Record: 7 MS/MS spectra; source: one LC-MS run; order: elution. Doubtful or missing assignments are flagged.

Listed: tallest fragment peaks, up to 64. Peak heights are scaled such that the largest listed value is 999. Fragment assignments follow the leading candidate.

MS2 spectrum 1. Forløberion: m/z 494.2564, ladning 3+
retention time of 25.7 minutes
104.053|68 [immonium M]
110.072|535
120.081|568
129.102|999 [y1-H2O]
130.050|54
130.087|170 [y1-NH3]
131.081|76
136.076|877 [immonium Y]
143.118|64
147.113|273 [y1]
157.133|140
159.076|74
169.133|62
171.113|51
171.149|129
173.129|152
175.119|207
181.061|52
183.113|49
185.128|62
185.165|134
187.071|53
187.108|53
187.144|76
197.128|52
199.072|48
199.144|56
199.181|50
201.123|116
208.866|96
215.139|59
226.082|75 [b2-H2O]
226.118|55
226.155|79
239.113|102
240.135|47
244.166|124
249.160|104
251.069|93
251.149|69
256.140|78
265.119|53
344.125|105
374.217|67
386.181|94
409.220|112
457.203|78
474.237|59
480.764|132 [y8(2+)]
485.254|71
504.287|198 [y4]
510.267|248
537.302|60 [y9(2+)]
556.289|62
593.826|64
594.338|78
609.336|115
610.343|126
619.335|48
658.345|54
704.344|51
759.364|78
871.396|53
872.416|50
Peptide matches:
- ENYLNDVKPM(+15.99)IK at M+1 (confidence 75%)
- none of these (confidence 25%)

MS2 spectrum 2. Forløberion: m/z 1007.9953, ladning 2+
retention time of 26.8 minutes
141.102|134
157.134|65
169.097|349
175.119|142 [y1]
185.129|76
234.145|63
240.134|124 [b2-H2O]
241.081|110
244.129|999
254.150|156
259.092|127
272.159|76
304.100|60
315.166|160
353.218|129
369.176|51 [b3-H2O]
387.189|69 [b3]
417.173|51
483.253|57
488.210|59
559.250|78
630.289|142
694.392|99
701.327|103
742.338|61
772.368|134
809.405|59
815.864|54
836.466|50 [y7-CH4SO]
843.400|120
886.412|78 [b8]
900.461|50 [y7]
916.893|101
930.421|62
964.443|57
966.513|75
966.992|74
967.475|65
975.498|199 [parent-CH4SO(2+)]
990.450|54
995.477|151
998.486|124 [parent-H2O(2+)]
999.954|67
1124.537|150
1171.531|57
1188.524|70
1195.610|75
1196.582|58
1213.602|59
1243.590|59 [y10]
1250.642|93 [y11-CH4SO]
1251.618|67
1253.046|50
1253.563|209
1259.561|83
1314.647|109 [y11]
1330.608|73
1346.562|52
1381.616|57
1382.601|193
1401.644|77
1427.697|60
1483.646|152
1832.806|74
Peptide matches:
- EKEAEIADLDHNM(+15.99)TLLR at M+1 (confidence 80%)
- none of these (confidence 20%)

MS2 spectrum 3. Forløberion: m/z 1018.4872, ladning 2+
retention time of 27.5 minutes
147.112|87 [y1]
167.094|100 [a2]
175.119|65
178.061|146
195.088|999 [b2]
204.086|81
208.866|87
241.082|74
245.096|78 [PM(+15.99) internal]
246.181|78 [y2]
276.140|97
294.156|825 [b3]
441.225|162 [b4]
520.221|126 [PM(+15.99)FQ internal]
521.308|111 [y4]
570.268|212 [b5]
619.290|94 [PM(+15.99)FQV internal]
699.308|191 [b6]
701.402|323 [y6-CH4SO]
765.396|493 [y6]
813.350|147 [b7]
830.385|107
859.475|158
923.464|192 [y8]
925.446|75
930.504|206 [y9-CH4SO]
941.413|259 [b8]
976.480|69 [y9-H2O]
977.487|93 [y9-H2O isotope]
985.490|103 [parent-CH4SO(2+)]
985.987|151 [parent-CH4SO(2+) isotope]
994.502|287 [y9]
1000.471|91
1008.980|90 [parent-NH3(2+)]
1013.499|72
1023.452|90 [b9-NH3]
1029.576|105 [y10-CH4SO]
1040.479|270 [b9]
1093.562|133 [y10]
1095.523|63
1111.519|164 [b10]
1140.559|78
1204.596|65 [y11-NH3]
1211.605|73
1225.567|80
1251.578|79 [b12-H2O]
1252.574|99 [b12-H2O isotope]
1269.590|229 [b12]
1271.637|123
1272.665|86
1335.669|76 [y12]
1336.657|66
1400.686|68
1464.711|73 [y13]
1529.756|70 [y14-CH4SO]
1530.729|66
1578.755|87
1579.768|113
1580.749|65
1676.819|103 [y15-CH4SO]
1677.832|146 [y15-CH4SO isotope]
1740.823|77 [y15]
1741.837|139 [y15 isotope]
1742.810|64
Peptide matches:
- GHVFEENQVAGTPM(+15.99)FQVK at M+2 (confidence 95%)
Molecular formula: C90H136N24O28S
Calculated monoisotopic mass: 2032.9677 Da
Matched intensity: 78%
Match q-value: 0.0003

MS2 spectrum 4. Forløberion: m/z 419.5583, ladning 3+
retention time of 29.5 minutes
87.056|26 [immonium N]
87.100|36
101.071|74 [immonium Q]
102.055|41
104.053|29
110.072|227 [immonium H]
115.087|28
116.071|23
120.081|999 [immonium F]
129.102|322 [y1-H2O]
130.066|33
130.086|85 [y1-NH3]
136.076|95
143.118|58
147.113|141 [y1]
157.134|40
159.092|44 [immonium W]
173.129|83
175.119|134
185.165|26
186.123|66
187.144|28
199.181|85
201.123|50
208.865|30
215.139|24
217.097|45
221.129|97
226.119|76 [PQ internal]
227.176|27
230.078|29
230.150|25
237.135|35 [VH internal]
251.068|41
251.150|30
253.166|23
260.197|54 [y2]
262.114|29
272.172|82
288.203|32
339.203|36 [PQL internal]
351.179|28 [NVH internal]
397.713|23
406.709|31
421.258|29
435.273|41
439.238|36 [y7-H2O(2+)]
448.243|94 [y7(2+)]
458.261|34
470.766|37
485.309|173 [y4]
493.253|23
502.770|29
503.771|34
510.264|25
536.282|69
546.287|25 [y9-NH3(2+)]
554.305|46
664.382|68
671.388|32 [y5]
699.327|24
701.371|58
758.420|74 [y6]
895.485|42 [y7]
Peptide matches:
- FNVHSWPQLK at M+1 (confidence 99%)
Molecular formula: C60H86N16O14
Calculated monoisotopic mass: 1254.6509 Da
Matched intensity: 58%
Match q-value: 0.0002

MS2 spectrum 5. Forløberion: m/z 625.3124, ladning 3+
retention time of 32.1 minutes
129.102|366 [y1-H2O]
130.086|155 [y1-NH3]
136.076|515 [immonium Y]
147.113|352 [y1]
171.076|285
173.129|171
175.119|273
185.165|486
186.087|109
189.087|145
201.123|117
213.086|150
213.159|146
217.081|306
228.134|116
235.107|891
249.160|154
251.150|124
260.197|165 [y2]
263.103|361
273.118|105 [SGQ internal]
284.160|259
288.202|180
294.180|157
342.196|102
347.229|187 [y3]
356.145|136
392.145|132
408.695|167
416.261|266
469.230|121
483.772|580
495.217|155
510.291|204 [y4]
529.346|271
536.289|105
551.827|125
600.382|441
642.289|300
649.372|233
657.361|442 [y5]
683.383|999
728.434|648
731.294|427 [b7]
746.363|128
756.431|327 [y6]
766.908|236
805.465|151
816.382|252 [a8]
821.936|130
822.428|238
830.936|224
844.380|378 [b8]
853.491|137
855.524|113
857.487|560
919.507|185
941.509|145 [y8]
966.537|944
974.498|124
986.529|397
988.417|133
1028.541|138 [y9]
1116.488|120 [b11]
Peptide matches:
- ADDRDTGLSGQVFYSLK at M+2 (confidence 99%)
Molecular formula: C81H126N22O29
Calculated monoisotopic mass: 1870.9061 Da
Matched intensity: 25%
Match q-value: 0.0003

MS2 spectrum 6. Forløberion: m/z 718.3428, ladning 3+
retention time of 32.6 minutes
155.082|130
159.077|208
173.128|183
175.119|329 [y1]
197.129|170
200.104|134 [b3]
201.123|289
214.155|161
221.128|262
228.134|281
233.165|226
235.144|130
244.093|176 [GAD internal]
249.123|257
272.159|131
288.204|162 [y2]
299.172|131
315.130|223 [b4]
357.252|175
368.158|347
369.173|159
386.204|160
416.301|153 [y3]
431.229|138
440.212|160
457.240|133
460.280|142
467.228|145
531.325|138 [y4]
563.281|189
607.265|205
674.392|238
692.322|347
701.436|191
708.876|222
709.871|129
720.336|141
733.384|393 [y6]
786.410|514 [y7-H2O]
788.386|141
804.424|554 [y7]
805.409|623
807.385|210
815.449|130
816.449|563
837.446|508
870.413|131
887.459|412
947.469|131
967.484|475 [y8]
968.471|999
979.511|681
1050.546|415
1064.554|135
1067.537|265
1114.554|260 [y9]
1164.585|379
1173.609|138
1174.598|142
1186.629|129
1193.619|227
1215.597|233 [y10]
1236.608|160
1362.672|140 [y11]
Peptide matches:
- AGADVM(+15.99)QTFTFYASDDKLR at M+1 (confidence 95%)
Molecular formula: C94H142N24O32S
Calculated monoisotopic mass: 2150.9943 Da
Matched intensity: 24%
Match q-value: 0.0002

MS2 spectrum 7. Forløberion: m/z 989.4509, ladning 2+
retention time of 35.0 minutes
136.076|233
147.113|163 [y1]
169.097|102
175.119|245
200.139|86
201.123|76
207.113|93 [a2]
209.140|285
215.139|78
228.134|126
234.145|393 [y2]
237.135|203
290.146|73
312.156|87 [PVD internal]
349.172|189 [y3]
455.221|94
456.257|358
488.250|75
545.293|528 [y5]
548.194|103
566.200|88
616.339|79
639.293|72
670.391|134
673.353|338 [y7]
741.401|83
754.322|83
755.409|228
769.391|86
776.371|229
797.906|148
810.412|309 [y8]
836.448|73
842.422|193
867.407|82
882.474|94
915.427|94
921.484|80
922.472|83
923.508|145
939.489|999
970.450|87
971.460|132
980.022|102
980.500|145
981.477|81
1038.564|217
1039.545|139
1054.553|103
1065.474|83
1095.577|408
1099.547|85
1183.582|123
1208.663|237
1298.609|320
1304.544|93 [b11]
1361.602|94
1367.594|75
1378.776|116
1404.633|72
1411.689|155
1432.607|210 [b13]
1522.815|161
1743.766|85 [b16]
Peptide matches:
- FSDAEIDEM(+15.99)LHGAPVDSK at M+1 (confidence 99%)
Molecular formula: C84H129N21O32S
Calculated monoisotopic mass: 1975.8833 Da
Matched intensity: 23%
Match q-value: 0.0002

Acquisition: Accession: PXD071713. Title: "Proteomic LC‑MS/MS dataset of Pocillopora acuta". The sample under study is from Pocillopora acuta. Proteins were subjected to digestion with trypsin. Which instrument and fragmentation? Q Exactive HF and HCD.